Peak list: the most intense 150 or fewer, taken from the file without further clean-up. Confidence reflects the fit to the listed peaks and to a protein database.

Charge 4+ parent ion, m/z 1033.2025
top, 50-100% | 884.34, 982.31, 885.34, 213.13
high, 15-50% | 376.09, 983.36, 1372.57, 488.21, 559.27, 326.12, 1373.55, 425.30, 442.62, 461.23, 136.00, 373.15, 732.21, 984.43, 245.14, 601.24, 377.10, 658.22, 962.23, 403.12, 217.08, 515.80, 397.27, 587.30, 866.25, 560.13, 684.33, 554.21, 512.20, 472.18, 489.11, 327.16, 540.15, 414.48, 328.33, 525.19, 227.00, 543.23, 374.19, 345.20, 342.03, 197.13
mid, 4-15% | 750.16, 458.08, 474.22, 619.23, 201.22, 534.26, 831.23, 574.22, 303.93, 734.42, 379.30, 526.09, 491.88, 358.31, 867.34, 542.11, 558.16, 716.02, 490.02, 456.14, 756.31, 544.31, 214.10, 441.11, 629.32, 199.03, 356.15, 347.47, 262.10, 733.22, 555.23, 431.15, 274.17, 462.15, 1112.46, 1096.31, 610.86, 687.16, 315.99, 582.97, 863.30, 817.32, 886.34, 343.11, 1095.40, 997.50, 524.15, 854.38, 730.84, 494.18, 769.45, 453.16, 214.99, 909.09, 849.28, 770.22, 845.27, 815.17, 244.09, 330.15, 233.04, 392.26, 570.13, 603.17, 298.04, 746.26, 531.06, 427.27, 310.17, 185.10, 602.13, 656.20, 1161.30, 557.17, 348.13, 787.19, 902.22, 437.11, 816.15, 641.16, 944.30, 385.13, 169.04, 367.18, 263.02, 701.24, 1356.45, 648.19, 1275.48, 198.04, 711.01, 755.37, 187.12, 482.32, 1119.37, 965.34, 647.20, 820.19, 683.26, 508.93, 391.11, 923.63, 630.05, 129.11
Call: SESGEEMLVPFQDAPVEVEENTELPDYLPEDESPT(ph)K
Estimated probability: 0.75
Lower-ranked matches: SESGEEMLVPFQDAPVEVEENTELPDYLPEDES(ph)PTK (confidence 0.20)
Positional isomers that this scan does not fully resolve.
Protein match: Armadillo repeat-containing protein 1 (Armc1, Q9D7A8); Observed mass: 4128.781 Da
Peak labels for the leading candidate:
| m/z | ion |
|---|---|
| 129.11 | y1-18 |
| 136.00 | Y immonium |
| 199.03 | b2-18 |
| 213.13 | y3^2 |
| 217.08 | b2 |
| 472.18 | b5-18 |
| 494.18 | y4-18 |
| 512.20 | y4 |
| 543.23 | y5-98 |
| 601.24 | b6-18 |
| 602.13 | b6-18 isotope |
| 619.23 | b6 |
| 641.16 | y5 |
| 732.21 | b7-18 |
| 733.22 | b7-18 isotope |
| 750.16 | b7 |
| 756.31 | y6 |
| 863.30 | b8 |
| 884.34 | y8-98 |
| 885.34 | y7 |
| 886.34 | y7 isotope |
| 965.34 | y8-17 |
| 982.31 | y8 |
| 983.36 | y8 isotope |
| 997.50 | y9-98 |
| 1095.40 | y9 |
| 1372.57 | y12-98 |
| 1373.55 | y11 |

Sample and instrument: Sample origin: Mus musculus. Tandem mass spectra were obtained on Orbitrap Fusion Lumos. MS2 resolution: low (0.5 m/z tolerance).